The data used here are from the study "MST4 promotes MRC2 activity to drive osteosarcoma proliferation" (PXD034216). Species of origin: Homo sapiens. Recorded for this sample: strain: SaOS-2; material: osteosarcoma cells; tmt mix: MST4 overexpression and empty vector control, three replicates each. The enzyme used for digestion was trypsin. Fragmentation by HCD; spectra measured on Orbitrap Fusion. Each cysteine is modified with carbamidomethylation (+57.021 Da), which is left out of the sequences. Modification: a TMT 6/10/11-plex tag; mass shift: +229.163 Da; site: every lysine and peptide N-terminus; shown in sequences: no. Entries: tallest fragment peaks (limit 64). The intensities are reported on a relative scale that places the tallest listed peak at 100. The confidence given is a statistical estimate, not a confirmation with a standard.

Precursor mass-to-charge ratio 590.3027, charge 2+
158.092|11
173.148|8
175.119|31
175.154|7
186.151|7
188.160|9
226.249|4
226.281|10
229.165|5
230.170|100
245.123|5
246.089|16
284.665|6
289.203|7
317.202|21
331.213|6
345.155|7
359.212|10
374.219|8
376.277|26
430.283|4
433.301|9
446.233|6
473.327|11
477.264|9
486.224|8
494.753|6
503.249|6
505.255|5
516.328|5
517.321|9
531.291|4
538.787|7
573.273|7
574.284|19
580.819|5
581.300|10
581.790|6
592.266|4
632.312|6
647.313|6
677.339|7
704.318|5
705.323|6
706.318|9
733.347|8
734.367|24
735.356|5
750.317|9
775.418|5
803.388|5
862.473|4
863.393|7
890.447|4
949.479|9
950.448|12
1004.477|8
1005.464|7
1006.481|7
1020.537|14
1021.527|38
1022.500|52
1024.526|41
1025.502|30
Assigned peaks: 175.119 y1; 446.233 y4; 503.249 y5; 750.317 y7; 863.393 y8; 317.202 b1; 430.283 b2; 517.321 b3; 677.339 b4; 734.367 b5; 1005.464 b8; 158.092 y1-17; 245.123 y2-17; 486.224 y5-17; 289.203 a1; 581.300 p-18^2+; 581.790 p-17^2+; 230.170 cleaved tag
Call: SISCGPSSR (99%)
Mods: only the fixed ones
Calculated mass: 1178.5917 Da
Matched intensity: 36%
Backbone bonds with an ion: 6 of 8
Measured neutral mass: 1178.591 Da
Stretches of unproven order: P6-S8